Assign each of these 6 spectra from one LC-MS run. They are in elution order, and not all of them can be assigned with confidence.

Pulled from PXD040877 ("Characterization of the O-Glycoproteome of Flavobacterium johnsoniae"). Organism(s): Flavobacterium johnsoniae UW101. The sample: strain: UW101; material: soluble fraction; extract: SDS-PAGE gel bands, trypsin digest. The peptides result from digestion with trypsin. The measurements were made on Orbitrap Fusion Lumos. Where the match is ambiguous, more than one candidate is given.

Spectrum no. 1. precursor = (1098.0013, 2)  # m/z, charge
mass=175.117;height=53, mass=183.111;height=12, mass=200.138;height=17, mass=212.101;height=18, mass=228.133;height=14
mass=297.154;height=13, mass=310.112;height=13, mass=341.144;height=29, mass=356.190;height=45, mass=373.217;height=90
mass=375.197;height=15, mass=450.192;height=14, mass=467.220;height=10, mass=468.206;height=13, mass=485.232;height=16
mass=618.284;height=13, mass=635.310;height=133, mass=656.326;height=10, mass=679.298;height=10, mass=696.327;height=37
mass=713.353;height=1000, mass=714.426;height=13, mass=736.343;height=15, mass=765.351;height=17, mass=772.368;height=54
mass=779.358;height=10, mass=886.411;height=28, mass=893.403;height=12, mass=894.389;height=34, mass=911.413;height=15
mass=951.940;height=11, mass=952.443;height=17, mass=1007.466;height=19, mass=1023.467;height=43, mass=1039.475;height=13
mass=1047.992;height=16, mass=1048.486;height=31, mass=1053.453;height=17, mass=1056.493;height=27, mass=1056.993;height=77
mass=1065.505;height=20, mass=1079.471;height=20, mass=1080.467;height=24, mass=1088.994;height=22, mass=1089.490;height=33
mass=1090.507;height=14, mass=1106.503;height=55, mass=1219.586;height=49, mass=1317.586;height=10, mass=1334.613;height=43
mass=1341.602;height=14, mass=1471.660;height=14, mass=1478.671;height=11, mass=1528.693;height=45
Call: QVSSTVGHDLM[Oxidation]HNHPYAER picked at isotope +1
Conf.: highly likely
Lower-ranked matches: none
Mods: oxidation on M11 | Monoisotopic mass: 2193.0021 Da | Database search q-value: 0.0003
Marked peaks: 175.117 y1, 200.138 a2, 228.133 b2, 297.154 b3-H2O, 310.112 int(GHD), 375.197 y3, 485.232 b5-H2O, 618.284 y5-NH3, 635.310 y5, 772.368 y6, 779.358 b8-NH3, 886.411 y7, 893.403 b9-H2O, 894.389 b9-NH3, 911.413 b9, 1007.466 b10-NH3, 1023.467 y8, 1065.505 precursor-CH4SO++, 1088.994 precursor-NH3++, 1089.490 precursor-NH3++ iso1, 1106.503 y9-CH4SO, 1219.586 y10-CH4SO, 1334.613 y11-CH4SO, 1528.693 y13-CH4SO

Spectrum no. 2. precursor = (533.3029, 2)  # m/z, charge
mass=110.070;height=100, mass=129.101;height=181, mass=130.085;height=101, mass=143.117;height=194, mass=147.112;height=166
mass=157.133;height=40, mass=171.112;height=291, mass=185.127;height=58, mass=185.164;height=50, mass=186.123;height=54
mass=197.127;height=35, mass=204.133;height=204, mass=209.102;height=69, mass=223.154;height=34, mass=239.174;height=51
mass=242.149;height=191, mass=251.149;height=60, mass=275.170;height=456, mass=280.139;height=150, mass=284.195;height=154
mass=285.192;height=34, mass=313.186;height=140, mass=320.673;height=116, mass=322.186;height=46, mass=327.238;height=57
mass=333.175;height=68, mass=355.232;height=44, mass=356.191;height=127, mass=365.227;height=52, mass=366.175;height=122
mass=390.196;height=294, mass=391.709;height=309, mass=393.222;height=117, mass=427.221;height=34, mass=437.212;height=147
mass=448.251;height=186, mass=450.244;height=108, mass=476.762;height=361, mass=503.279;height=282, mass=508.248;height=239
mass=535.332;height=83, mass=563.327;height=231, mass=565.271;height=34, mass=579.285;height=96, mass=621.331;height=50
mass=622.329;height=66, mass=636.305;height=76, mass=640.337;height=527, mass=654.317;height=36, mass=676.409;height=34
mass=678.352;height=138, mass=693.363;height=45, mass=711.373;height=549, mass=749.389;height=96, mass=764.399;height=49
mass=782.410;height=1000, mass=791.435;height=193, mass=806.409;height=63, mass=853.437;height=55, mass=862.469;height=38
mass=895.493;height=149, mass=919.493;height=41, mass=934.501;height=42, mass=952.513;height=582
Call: IGIAAHIDAGK
Conf.: almost certain
Lower-ranked matches: none
Mods: none | Monoisotopic mass: 1064.5978 Da | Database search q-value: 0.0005
Marked peaks: 110.070 immonium H, 129.101 y1-H2O, 130.085 y1-NH3, 143.117 a2, 147.112 y1, 157.133 int(IA-CO), 171.112 b2, 185.127 int(IA), 186.123 y2-H2O, 204.133 y2, 209.102 int(AH), 223.154 int(HI-CO), 242.149 int(GIA), 251.149 int(HI), 275.170 y3, 280.139 int(AAH), 284.195 b3, 313.186 int(GIAA), 320.673 y6++, 322.186 int(AHI), 327.238 a4, 355.232 b4, 356.191 y7++, 366.175 int(HID), 390.196 y4, 391.709 y8++, 393.222 int(IAAH), 437.212 int(AHID), 448.251 y9++, 476.762 y10++, 503.279 y5, 535.332 a6, 563.327 b6, 622.329 y6-H2O, 640.337 y6, 676.409 b7, 693.363 y7-H2O, 711.373 y7, 764.399 y8-H2O, 782.410 y8, 791.435 b8, 862.469 b9, 895.493 y9, 919.493 b10, 934.501 y10-H2O, 952.513 y10

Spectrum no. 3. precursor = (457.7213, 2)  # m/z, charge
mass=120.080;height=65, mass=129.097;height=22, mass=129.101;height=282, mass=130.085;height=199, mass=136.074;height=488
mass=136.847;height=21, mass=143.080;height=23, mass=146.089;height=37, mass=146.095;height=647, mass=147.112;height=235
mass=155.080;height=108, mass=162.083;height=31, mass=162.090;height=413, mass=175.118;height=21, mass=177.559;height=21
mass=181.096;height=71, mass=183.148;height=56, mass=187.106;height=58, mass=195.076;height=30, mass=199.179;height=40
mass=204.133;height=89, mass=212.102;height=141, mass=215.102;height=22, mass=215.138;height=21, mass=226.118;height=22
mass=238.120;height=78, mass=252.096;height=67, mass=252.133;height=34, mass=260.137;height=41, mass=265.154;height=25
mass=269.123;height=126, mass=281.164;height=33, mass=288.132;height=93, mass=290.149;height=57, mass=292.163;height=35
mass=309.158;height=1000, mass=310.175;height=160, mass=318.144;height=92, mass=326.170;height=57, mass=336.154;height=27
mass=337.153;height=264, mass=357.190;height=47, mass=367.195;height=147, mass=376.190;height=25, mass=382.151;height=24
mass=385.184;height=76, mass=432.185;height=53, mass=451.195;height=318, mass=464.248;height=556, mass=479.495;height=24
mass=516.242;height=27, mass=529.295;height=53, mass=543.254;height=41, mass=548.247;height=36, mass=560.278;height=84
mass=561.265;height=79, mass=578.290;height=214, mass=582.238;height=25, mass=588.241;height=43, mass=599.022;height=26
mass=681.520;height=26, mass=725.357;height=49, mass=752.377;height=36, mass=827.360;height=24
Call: [Delta:H(2)C(2)]-YFNPGYK
Conf.: highly likely
Lower-ranked matches: none
Mods: an acetaldehyde adduct on the N-terminus | Monoisotopic mass: 913.4334 Da | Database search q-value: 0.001
Marked peaks: 120.080 immonium F, 129.101 y1-H2O, 130.085 y1-NH3, 136.074 immonium Y, 147.112 y1, 155.080 int(PG), 162.090 a1, 212.102 int(NP), 269.123 int(NPG), 292.163 y2-H2O, 309.158 a2, 310.175 y2, 318.144 int(PGY), 337.153 b2, 367.195 y3, 432.185 int(NPGY), 451.195 b3, 464.248 y4, 548.247 b4, 561.265 y5-NH3, 578.290 y5, 588.241 b5-NH3, 725.357 y6

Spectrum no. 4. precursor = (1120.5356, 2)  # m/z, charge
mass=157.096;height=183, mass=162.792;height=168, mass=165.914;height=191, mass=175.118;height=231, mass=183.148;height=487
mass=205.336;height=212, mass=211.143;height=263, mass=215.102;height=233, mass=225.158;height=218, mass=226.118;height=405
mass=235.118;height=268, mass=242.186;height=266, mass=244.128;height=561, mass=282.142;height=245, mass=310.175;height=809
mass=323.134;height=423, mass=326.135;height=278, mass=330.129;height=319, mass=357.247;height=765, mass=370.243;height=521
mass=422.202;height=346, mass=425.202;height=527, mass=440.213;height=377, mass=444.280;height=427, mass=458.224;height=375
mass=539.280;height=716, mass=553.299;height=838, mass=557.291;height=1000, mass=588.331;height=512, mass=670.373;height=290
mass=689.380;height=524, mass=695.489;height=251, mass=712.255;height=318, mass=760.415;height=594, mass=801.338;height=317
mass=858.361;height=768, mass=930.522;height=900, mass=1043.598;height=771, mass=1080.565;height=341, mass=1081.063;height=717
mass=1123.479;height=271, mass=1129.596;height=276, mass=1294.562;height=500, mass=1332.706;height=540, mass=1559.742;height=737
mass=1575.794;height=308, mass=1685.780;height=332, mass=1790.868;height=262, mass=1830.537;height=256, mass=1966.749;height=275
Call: VDDKVLYLTATYGNM[Dioxidation]VDYK
Conf.: highly likely
Lower-ranked matches: none
Mods: dioxidation on M15 | Monoisotopic mass: 2239.0719 Da | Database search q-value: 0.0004
Marked peaks: 215.102 b2, 310.175 y2, 330.129 b3, 425.202 y3, 440.213 b4-H2O, 458.224 b4, 539.280 b5-H2O, 557.291 b5, 670.373 b6, 801.338 y6, 858.361 y7, 1294.562 y11

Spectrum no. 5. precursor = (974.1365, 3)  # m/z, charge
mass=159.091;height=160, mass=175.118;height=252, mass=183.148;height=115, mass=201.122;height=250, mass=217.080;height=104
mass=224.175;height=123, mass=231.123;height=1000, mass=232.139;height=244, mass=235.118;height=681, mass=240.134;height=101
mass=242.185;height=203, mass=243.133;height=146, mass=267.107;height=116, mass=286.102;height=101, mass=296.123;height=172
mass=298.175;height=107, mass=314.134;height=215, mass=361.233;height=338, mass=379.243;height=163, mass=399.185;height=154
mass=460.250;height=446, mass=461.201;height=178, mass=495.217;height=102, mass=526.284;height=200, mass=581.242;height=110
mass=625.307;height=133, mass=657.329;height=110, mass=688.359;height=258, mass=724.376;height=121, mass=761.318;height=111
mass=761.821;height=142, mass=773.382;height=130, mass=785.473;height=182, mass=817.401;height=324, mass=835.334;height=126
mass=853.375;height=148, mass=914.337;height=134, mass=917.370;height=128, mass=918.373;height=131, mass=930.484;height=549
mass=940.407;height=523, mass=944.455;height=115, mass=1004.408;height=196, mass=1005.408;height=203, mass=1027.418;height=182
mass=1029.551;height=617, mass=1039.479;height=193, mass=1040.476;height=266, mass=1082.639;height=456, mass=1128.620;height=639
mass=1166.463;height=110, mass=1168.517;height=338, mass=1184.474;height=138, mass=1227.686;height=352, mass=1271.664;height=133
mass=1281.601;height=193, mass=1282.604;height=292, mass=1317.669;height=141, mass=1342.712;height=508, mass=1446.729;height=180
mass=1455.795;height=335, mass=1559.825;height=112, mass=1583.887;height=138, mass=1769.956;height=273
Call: GAWHEW[Dioxidation]DIHEIDM[Oxidation]AVPLSPSEVLLK
Conf.: less likely
Lower-ranked matches: none
Marked peaks: 159.091 immonium W, 242.185 y2-H2O, 581.242 b5, 761.318 b12++, 761.821 b12++ iso1, 785.473 y7, 914.337 b7, 1027.418 b8, 1082.639 y10

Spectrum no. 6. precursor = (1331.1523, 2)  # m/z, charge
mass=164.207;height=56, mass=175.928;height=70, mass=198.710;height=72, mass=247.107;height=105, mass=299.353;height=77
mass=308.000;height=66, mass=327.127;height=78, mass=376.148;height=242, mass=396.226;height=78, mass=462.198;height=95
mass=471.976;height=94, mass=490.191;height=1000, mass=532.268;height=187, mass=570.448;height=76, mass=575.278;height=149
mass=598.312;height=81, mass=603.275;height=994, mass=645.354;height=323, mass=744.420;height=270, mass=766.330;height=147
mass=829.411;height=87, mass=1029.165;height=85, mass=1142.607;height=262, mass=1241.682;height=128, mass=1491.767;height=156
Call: [Delta:H(2)C(2)]-YGENLYLGSFSYVGQNVVLGDNVK
Conf.: about even
Lower-ranked matches: none
Marked peaks: 247.107 b2, 376.148 b3, 462.198 a4, 490.191 b4, 532.268 y5, 575.278 a5, 603.275 b5, 645.354 y6, 744.420 y7, 766.330 b6, 1142.607 y11, 1241.682 y12, 1491.767 y14